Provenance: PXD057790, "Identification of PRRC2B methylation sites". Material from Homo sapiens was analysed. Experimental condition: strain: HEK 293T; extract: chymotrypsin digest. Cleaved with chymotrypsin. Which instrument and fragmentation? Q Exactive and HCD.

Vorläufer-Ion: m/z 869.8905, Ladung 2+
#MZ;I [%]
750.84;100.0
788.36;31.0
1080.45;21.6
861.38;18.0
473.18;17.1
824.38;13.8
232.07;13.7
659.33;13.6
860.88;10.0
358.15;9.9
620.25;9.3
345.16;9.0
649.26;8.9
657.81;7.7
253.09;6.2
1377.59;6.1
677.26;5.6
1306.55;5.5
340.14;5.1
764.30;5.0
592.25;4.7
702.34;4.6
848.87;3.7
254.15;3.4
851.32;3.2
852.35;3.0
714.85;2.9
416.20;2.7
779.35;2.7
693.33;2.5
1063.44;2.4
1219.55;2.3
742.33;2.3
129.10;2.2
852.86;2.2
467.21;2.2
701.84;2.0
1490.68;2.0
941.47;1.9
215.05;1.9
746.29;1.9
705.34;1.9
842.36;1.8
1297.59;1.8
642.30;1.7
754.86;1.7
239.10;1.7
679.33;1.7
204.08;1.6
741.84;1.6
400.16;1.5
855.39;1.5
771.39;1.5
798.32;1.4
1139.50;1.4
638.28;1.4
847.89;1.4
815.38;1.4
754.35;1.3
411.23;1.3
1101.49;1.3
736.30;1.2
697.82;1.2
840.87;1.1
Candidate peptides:
  AC[Carbamidomethyl]IASRPGQC[Carbamidomethyl]GRADGY (very strong, 99%)
PTMs: carbamidomethylation on C2 and carbamidomethylation on C10; Theoretical neutral mass: 1737.7675 Da; Precursor mass error: -0.6 ppm; Explained intensity: 59%; Bonds covered: 10 of 15; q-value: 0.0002; Taxon: Homo sapiens; Residues whose order the peaks leave open: A1-C2, S5-R6, P7-Q9, G11-R12
Annotated peaks:
b14^2: 750.84
y10: 1080.45
precursor-17^2: 861.38
b2: 232.07
b6: 659.33
precursor-18^2: 860.88
b3: 345.16
b12^2: 657.81
y13-17: 1377.59
y12-17: 1306.55
b4: 416.20
b15^2: 779.35
b13^2: 693.33
y10-17: 1063.44
y11-17: 1219.55
b14-17^2: 742.33
y14-17: 1490.68
b9: 941.47
b12-17: 1297.59
b6-17: 642.30
y14^2+i: 754.86
y2: 239.10
a2: 204.08
b14-18^2: 741.84
y7: 798.32
y6: 638.28
y14^2: 754.35
b10: 1101.49
y13^2: 697.82